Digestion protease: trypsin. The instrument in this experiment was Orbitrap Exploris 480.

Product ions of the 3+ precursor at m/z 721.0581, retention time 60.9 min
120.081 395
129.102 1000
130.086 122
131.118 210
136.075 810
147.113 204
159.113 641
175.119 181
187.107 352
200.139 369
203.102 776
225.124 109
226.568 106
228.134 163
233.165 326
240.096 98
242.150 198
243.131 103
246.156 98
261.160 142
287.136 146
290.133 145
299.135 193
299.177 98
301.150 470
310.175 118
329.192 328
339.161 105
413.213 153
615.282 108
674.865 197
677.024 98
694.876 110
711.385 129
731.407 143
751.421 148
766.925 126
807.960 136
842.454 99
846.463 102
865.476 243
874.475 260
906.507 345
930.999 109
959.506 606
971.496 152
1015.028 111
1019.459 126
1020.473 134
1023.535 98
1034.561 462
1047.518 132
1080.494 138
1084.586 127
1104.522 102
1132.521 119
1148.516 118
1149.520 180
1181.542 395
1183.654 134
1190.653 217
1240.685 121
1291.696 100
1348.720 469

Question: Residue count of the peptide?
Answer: Residues: 22.

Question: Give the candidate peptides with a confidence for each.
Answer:
#1 SVNLGGTAIGTGVGAPKEYTLR 99%

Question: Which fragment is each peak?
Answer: imm(Y) (136.08), a(2) (159.11), b(3) (301.15), y(13) (1348.72), y(9) (1034.56), b(2) (187.11), y(7) (906.51), y(18)(2+) (874.48), y(11) (1190.65), internal AIG (242.15), y(13)(2+) (674.87), y(1) (175.12), internal LGG (228.13), internal GGTA (287.14), y(14)(2+) (731.41), y(15)(2+) (766.93), y(12) (1291.70)